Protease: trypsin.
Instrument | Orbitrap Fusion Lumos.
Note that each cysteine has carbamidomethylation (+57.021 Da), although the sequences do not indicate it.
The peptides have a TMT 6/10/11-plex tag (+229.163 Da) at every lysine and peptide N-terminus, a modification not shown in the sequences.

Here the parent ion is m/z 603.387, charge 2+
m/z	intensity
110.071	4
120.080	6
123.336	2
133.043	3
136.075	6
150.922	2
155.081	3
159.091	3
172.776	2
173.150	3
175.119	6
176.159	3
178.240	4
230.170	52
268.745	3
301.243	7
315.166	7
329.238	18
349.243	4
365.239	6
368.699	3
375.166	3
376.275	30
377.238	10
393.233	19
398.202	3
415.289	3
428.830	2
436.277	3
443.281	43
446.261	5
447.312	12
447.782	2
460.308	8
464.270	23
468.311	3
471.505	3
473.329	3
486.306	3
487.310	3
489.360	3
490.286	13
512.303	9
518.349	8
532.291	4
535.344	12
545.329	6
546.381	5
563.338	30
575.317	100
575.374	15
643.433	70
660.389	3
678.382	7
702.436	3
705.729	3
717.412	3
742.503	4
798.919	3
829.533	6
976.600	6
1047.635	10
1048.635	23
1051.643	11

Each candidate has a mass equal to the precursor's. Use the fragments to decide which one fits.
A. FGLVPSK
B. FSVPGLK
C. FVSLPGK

The answer is B. Matched b and y ions per candidate: 3 for A, 11 for B and 5 for C.

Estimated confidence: confident
Fragment annotation: 643.433 (y4); 230.170 (cleaved tag); 563.338 (b3); 376.275 (y1); 464.270 (b2); 535.344 (a3); 377.238 (b1); 545.329 (b3-H2O); 120.080 (imm F); 829.533 (y6); 546.381 (y3); 446.261 (b2-H2O); 349.243 (a1); 742.503 (y5); 489.360 (y2); 436.277 (a2); 717.412 (b5); 660.389 (b4)